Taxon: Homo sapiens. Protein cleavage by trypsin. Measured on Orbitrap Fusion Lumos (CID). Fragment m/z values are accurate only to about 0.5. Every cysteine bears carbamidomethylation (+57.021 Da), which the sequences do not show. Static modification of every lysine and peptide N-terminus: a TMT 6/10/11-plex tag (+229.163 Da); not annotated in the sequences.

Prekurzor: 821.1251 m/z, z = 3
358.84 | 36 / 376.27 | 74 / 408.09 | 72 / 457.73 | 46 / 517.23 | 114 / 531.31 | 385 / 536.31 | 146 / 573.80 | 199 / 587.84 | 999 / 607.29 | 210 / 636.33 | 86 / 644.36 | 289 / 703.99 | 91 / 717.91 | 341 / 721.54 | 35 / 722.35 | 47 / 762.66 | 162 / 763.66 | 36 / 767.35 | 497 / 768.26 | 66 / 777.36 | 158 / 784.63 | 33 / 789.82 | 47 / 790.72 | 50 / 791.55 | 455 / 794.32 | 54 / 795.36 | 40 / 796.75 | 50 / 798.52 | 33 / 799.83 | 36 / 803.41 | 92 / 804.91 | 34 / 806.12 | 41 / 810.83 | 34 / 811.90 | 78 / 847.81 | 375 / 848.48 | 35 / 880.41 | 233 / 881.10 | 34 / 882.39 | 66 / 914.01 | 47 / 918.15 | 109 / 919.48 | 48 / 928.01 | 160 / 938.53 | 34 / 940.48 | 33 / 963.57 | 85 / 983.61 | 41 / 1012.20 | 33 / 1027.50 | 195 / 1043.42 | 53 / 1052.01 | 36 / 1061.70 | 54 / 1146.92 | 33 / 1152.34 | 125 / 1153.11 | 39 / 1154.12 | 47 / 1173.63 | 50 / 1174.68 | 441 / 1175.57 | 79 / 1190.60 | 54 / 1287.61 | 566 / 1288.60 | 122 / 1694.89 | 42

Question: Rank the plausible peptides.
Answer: EKPTFIPYFICACK 99%

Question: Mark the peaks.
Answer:
358.84  b2++
376.27  y1
457.73  b4++
531.31  b5++
536.31  y2
587.84  b6++
607.29  y3
636.33  b7++
644.36  y8++
717.91  b8++
767.35  y4
768.26  y4 isotope
791.55  b9++
847.81  b10++
880.41  y5
928.01  b11++
963.57  b12++
1027.50  y6
1052.01  y13++
1061.70  b5
1174.68  b6
1175.57  b6 isotope
1190.60  y7
1287.61  y8
1288.60  y8 isotope
1694.89  b10

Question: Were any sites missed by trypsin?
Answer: No, none.

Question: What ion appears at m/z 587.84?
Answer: m/z 587.84 is due to b6++, that is, the first 6 residues (EKPTFI), charge 2+.

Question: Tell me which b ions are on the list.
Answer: b2, b4, b5, b6, b7, b8, b9, b10, b11 and b12.